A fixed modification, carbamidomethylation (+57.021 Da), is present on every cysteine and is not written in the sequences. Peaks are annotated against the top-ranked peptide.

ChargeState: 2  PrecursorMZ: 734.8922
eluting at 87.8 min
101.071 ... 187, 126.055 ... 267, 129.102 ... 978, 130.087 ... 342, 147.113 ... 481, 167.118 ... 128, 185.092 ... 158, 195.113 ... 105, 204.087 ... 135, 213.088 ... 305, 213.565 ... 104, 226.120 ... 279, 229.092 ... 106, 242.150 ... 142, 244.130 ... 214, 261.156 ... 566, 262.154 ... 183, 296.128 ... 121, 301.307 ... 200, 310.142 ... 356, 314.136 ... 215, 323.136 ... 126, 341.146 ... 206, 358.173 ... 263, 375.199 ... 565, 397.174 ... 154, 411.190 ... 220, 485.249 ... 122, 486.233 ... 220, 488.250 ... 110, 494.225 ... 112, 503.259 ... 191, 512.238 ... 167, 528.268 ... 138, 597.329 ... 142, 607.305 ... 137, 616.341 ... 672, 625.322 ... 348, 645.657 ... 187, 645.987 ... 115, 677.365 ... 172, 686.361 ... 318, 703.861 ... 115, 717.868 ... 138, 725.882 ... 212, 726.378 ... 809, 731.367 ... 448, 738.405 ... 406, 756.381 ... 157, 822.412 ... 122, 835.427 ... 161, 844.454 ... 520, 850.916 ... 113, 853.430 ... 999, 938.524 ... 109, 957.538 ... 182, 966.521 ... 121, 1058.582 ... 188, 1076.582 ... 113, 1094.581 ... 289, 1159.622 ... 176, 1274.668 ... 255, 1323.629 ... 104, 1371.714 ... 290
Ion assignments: y1+ (147.113); y2+ (261.156); y3+ (375.199); y4+ (503.259); y5+ (616.341); y6+ (731.367); y7+ (844.454); y8+ (957.538); y9+ (1058.582); y10+ (1159.622); y11+ (1274.668); y12+ (1371.714); y12++ (686.361); b2+ (195.113); b3+ (310.142); b4+ (411.190); b5+ (512.238); b6+ (625.322); b7+ (738.405); b8+ (853.430); b9+ (966.521); b10+ (1094.581); y1-H2O+ (129.102); y1-NH3+ (130.087); y2-NH3+ (244.130); y3-NH3+ (358.173); y4-H2O+ (485.249); y4-NH3+ (486.233); y12-H2O++ (677.365); b5-H2O+ (494.225); b6-H2O+ (607.305); b8-H2O+ (835.427); b10-H2O+ (1076.582); a2+ (167.118); a6+ (597.329); a9+ (938.524); parent-H2O++ (725.882); parent-NH3++ (726.378); int PD-CO (185.092); int PD (213.088); int NN (229.092); int LQ (242.150); int PDT (314.136); int PDTTL (528.268); imm Q (101.071)
Possible sequences:
1. PPDTTLLDLQNNK | 0.99
PTMs: none | Chemical formula: C63H105N17O23 | Theoretical neutral mass: 1467.7569 Da | Precursor error: +8.8 ppm | Share of listed intensity explained: 82% | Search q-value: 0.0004 | Source protein: Decorin (DCN, P07585) | Residues: 80-92 | Protein's organism: Homo sapiens | Specificity: one end was not made by the enzyme | Order not fixed by the main ion series: none

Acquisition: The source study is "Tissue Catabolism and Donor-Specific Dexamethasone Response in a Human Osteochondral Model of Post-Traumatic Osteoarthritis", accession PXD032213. The material is from Homo sapiens. Sample details: material: articular cartilage; clinical group: normal (Collins grade 0-1); treatment: no treatment; time: 21 days culture; medium: low-glucose phenol red-free DMEM. Enzyme: trypsin. Acquisition details: instrument Q Exactive HF-X, fragmentation HCD.